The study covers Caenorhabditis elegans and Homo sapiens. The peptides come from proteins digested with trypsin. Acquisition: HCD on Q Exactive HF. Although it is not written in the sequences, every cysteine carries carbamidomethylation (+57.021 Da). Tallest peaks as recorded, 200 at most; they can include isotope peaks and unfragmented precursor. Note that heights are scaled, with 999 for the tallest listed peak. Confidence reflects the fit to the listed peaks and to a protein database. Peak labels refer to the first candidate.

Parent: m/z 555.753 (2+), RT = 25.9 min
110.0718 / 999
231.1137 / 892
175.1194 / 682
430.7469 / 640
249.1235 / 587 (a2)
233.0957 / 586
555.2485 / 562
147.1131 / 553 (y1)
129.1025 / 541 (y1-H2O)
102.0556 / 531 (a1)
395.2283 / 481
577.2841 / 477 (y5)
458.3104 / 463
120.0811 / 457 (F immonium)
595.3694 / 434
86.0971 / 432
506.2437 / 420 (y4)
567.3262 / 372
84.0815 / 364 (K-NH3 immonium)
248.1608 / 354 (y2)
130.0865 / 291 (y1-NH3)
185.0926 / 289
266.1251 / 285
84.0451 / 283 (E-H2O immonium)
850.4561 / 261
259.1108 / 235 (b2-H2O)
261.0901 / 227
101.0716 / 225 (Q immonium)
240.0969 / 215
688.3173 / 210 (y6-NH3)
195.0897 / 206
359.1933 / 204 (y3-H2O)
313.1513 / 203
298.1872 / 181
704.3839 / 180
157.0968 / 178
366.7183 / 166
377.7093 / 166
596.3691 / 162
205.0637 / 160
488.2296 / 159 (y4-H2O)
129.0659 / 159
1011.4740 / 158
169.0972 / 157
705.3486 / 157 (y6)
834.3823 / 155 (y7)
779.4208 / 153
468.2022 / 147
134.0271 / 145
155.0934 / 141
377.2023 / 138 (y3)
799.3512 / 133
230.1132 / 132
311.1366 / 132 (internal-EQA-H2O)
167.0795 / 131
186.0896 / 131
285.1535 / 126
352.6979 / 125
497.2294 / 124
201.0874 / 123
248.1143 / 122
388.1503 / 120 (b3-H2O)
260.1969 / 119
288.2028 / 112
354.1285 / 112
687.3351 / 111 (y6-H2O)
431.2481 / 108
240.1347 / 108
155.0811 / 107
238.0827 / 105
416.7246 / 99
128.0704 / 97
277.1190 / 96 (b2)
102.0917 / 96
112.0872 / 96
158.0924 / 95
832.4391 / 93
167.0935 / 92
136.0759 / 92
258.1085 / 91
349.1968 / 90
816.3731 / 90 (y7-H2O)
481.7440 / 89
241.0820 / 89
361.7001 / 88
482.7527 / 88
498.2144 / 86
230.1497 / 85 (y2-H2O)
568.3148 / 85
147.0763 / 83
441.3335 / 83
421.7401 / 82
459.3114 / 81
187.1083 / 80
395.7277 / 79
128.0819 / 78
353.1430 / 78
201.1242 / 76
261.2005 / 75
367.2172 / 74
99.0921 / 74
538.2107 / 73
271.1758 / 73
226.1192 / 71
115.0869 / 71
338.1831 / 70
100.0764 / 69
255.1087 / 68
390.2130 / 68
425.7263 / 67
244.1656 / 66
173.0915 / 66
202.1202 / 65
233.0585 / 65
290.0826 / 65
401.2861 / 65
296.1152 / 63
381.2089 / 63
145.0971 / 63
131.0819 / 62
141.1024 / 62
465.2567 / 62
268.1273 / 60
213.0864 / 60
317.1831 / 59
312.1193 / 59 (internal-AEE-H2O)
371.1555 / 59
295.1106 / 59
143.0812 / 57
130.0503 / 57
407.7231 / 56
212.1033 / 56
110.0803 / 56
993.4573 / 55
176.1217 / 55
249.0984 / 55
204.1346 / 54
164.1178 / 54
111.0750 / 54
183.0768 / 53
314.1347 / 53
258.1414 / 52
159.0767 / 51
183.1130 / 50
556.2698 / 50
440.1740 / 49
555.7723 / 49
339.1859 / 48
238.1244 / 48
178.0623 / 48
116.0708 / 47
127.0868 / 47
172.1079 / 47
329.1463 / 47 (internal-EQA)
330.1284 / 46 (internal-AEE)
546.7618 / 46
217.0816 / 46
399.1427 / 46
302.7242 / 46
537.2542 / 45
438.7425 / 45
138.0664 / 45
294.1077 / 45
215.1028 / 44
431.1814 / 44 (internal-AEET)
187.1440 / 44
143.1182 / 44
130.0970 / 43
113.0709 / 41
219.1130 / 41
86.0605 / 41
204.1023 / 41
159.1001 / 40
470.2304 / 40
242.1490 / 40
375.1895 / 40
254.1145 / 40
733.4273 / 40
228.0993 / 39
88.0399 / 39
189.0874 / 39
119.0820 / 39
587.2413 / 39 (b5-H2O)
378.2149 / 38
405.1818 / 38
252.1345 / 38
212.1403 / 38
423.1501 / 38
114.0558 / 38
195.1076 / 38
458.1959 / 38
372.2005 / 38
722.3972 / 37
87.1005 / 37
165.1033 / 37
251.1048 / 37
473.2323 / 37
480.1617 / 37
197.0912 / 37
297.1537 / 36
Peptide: EFEQAEETK
Estimated confidence: almost certain, 99%
Other contenders: none
Mods: none; Intensity explained: 27%; Bond coverage: 7 of 8; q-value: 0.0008; From protein: Luc7-like protein 3 (luc-7l3, Q8ITY5); Position in protein: 248-256; Organism: Caenorhabditis elegans; Neutral mass: 1109.491 Da; Residues whose order the peaks leave open: E1-F2